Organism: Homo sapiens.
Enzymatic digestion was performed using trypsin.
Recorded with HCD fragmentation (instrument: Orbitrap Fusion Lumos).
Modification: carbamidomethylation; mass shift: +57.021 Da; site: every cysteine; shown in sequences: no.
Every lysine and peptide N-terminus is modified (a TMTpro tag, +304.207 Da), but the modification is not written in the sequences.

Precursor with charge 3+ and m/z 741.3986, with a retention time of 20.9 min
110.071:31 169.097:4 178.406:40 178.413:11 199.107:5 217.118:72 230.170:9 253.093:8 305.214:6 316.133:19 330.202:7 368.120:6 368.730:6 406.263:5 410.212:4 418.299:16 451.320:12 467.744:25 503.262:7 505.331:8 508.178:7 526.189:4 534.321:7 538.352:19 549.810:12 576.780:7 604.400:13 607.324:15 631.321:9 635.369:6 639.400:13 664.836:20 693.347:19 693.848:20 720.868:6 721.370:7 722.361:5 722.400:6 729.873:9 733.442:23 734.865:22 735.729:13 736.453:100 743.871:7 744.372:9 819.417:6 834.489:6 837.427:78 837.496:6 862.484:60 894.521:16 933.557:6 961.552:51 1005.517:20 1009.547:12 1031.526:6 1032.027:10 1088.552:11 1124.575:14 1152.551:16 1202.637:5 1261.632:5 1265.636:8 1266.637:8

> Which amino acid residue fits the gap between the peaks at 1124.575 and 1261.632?
The spacing comes out at 137.057. That corresponds to histidine (H), residue mass 137.059.

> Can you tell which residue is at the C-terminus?
Lysine, written K.

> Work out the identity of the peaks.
[(110.071, "H immonium"), (199.107, "internal-TP"), (253.093, "internal-HD"), (305.214, "intact tag"), (368.120, "internal-HDD"), (368.730, "y4^2"), (418.299, "b1"), (451.320, "y1"), (505.331, "b2"), (538.352, "y2"), (549.810, "b7^2"), (604.400, "b3"), (607.324, "b8^2"), (631.321, "y9^2"), (639.400, "y3"), (664.836, "b9^2"), (693.347, "b10^2"), (693.848, "b10^2 iso1"), (733.442, "b4"), (734.865, "b11-H2O^2"), (735.729, "precursor-NH3^3"), (736.453, "y4"), (743.871, "b11^2"), (744.372, "b11^2 iso1"), (834.489, "a5"), (837.496, "y5"), (862.484, "b5"), (894.521, "y6"), (933.557, "a6"), (961.552, "b6"), (1009.547, "y7"), (1124.575, "y8"), (1261.632, "y9")]

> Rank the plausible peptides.
ISVEEVHDDGTPTSK (99%)

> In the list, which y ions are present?
y1, y2, y3, y4, y5, y6, y7, y8 and y9.